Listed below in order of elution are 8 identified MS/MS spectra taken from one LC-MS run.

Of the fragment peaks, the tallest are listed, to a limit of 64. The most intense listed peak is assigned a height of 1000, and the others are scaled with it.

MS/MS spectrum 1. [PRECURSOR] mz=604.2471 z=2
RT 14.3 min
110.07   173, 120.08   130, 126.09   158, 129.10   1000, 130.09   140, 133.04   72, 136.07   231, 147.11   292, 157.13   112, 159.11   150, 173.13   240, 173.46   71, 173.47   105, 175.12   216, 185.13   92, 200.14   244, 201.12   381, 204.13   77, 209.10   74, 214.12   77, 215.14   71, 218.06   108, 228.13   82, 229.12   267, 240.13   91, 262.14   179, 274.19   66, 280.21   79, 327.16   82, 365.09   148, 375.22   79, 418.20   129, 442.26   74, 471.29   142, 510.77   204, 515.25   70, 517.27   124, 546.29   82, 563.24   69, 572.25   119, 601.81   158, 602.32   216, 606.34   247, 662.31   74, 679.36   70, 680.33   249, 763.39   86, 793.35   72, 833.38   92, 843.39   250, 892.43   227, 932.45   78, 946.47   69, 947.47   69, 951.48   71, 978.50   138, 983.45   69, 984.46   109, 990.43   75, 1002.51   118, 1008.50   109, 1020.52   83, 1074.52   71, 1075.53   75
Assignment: C(+57.02)GM(+15.99)YYVNER (high)
Ion assignments:
175.12  y1
418.20  y3
517.27  y4
680.33  y5
843.39  y6
990.43  y7
218.06  b2
365.09  b3
983.45  y8-64
133.04  a1
572.25  precursor-64^2
136.07  imm. Y

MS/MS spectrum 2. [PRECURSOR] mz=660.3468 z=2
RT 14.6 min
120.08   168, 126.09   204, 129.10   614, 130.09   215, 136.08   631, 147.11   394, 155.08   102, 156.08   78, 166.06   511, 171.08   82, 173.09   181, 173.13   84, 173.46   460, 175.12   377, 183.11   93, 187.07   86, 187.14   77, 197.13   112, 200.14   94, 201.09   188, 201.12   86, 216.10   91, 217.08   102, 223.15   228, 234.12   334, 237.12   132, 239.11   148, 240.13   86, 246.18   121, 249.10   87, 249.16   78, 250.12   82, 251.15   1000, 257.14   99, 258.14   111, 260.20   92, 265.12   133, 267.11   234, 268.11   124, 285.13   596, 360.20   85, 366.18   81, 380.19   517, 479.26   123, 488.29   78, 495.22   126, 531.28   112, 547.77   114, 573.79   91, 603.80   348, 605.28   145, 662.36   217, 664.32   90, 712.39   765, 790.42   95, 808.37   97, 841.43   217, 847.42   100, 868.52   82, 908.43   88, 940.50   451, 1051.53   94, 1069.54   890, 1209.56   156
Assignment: IHEVEPGHFVR (high)
Ion assignments:
175.12  y1
712.39  y6
841.43  y7
940.50  y8
1069.54  y9
603.80  y10^2
251.15  b2
380.19  b3
479.26  b4
1051.53  y9-18
223.15  a2
366.18  int(HEV)
495.22  int(HEVE)
120.08  imm. F

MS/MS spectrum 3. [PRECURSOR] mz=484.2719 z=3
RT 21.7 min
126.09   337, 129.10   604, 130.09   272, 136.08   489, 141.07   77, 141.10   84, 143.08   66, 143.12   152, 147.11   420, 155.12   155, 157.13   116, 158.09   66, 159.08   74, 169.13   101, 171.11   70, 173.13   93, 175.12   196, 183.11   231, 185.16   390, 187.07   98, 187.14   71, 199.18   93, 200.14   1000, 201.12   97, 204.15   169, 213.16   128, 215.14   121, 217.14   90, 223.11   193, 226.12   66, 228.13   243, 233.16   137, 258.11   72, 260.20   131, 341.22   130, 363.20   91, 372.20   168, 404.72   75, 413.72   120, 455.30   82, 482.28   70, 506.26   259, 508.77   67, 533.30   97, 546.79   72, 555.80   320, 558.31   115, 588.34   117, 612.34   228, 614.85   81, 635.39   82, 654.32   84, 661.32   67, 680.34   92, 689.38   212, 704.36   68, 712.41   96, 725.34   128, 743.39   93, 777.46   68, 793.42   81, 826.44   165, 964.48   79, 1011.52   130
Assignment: NLLVGQHTAEQIK (high)
Ion assignments:
147.11  y1
260.20  y2
588.34  y5
689.38  y6
826.44  y7
413.72  y7^2
1011.52  y9
506.26  y9^2
555.80  y10^2
612.34  y11^2
228.13  b2
341.22  b3
129.10  y1-18
130.09  y1-17
404.72  y7-18^2
546.79  y10-18^2
200.14  a2

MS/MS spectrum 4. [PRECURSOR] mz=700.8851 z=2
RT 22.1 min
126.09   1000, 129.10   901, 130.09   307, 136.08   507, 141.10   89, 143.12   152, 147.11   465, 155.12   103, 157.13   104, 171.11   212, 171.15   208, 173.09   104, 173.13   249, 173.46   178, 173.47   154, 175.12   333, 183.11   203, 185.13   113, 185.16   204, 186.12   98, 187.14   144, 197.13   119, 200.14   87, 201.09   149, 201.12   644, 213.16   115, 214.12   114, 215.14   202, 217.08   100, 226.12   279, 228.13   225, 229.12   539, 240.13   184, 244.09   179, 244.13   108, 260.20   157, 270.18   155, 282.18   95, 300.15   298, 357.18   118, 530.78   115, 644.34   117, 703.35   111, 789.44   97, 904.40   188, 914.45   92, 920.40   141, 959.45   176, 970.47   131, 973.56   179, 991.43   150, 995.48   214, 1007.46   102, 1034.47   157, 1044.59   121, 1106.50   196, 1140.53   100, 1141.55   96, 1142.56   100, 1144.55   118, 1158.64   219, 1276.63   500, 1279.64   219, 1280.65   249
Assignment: INEALEKDEVIK (fairly high)
Ion assignments:
147.11  y1
260.20  y2
973.56  y8
1044.59  y9
644.34  y11^2
228.13  b2
357.18  b3
129.10  y1-18
130.09  y1-17
200.14  a2

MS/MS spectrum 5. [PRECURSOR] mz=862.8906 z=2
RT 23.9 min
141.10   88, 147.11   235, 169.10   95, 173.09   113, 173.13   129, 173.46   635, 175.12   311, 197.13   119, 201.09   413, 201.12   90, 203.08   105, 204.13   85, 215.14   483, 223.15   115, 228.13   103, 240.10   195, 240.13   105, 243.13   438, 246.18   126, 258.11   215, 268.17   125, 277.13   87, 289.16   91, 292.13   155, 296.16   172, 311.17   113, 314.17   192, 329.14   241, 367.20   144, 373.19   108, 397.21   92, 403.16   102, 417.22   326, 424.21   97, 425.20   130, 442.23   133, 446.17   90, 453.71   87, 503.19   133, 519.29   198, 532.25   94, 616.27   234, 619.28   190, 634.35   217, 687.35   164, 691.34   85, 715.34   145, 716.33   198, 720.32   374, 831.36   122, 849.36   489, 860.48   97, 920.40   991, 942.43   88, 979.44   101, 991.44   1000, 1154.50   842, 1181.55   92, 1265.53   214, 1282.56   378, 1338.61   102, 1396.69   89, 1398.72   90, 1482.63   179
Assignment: ELAEQYAAETSDQNR (high)
Ion assignments:
175.12  y1
289.16  y2
417.22  y3
532.25  y4
619.28  y5
720.32  y6
849.36  y7
920.40  y8
991.44  y9
1154.50  y10
1282.56  y11
1482.63  y13
243.13  b2
314.17  b3
831.36  y7-18
1265.53  y11-17
296.16  b3-18
425.20  b4-18
215.14  a2
173.09  int(AE-28)
201.09  int(AE)
240.10  int(EQ-18)
258.11  int(EQ)
292.13  int(QY)
329.14  int(AEQ)
442.23  int(LAEQ)

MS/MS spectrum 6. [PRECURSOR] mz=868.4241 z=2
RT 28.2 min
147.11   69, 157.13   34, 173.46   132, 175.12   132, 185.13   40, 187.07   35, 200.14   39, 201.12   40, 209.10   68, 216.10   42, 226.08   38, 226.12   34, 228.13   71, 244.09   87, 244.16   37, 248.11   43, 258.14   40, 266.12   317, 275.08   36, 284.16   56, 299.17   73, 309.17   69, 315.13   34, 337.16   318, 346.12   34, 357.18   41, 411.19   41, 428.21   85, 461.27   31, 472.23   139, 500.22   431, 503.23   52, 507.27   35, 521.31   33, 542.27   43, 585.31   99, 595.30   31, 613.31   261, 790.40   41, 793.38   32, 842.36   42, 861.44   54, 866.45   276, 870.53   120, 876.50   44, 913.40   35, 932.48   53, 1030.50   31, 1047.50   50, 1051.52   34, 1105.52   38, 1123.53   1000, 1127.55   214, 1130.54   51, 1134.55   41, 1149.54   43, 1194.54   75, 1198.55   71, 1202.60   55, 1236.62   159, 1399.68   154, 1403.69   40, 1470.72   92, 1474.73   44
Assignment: AGHAYIPIASYSNSER (fairly high)
Ion assignments:
175.12  y1
842.36  y7
913.40  y8
1123.53  y10
1236.62  y11
1399.68  y12
1470.72  y13
266.12  b3
337.16  b4
500.22  b5
613.31  b6
1105.52  y10-18
248.11  b3-18
595.30  b6-18
309.17  a4
472.23  a5
585.31  a6
157.13  int(IA-28)
185.13  int(IA)
209.10  int(HA)

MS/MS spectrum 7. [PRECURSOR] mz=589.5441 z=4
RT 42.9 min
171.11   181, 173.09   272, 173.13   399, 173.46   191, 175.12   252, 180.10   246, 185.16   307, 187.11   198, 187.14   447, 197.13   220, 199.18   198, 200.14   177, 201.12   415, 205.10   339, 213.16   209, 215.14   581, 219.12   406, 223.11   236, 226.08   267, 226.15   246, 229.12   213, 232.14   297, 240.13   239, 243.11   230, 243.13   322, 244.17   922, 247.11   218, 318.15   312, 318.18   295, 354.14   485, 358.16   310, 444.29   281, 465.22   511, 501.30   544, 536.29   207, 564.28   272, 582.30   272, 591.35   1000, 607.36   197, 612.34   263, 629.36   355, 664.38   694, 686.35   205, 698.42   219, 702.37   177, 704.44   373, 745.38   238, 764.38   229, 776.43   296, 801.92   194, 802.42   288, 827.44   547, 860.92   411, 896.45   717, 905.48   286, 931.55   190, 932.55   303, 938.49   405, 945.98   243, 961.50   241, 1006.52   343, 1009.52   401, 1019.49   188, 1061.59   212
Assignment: FGLM(+15.99)VADENDKITEFQEKPK (high)
Ion assignments:
244.17  y2
501.30  y4
629.36  y5
776.43  y6
905.48  y7
1006.52  y8
860.92  y14^2
896.45  y15^2
945.98  y16^2
1019.49  y17^2
205.10  b2
318.18  b3
465.22  b4
564.28  b5
226.15  y2-18
612.34  y5-17
686.35  b7-64
536.29  a5
318.15  int(GLM(+15.99))

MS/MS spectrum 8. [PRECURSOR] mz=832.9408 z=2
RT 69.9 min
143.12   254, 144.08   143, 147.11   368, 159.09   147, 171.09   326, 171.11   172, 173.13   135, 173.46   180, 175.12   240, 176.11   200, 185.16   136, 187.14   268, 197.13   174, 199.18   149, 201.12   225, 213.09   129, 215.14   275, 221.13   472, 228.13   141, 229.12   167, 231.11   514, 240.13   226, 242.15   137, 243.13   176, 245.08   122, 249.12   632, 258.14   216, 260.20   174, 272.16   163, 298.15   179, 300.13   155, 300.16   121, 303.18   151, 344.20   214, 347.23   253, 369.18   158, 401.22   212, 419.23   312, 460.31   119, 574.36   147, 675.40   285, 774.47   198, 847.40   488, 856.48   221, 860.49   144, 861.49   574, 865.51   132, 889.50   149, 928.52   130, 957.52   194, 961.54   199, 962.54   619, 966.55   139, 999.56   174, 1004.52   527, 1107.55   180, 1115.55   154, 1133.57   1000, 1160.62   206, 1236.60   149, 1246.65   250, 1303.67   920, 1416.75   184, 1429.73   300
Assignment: FTIGIEDDVTNLSLK (high)
Ion assignments:
147.11  y1
260.20  y2
347.23  y3
460.31  y4
574.36  y5
675.40  y6
774.47  y7
889.50  y8
1004.52  y9
1133.57  y10
1246.65  y11
1303.67  y12
1416.75  y13
249.12  b2
419.23  b4
1115.55  y10-18
231.11  b2-18
344.20  b3-18
401.22  b4-18
221.13  a2
143.12  int(IG-28)
171.11  int(IG)
173.13  int(VT-28)
187.14  int(TI-28)
197.13  int(TI-18)
201.12  int(VT)
215.14  int(TI)
228.13  int(NL)
243.13  int(IE)
245.08  int(ED)
272.16  int(TIG)
300.16  int(GIE)

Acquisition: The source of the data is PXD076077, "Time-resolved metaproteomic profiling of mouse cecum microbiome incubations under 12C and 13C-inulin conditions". Mouse cecal microbial communities were incubated anaerobically in diluted medium with inulin, either unlabeled or uniformly 13C-labeled, to trace substrate assimilation into proteins by proteomic stable isotope probing. Samples were taken over a 24-hour time course (0–24 h) with biological replicates and analysed by label-free metaproteomics. The peptides come from proteins digested with trypsin. The mass spectrometer used was Orbitrap Fusion, with HCD as the fragmentation method.